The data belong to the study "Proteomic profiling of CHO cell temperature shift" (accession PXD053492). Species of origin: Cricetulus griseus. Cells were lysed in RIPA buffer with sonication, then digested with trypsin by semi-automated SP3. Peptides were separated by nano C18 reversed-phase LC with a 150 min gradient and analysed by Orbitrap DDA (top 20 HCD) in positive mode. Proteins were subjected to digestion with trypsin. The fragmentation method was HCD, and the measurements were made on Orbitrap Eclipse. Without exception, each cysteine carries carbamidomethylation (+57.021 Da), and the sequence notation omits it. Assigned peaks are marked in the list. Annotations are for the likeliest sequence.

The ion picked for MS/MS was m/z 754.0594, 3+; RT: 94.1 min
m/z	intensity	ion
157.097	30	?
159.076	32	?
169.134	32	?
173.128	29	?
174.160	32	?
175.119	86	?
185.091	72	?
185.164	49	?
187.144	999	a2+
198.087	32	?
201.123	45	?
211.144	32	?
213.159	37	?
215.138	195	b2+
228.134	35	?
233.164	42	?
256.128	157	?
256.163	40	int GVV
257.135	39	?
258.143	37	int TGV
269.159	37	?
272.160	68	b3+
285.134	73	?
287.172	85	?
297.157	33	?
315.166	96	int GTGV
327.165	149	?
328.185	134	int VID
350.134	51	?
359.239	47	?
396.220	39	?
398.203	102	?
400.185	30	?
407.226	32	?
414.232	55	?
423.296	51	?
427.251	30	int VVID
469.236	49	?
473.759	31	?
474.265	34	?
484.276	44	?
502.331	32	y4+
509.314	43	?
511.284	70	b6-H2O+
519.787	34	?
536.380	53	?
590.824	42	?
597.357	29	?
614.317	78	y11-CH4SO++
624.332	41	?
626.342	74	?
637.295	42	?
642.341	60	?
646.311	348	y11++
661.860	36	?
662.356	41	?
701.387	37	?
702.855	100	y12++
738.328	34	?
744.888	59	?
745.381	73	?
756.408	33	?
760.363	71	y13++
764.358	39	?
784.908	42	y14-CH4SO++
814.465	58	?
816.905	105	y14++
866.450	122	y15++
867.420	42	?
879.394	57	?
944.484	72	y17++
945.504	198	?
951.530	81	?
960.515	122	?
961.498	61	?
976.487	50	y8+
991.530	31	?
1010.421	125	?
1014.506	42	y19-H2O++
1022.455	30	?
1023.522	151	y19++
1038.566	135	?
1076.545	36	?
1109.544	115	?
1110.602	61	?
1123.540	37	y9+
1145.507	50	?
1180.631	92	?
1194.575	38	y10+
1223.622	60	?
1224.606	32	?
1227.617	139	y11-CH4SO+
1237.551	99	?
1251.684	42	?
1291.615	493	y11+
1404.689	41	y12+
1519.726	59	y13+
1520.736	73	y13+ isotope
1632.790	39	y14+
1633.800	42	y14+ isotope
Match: TIGTGVVIDIPAM(ox)TEEDKNIK 0.99
Modified residues: oxidation on M13 | Calculated mass: 2259.1668 Da | Precursor error: -4.6 ppm | Explained intensity: 49% | Bonds covered: 12 of 20 | Observed mass: 2259.156 Da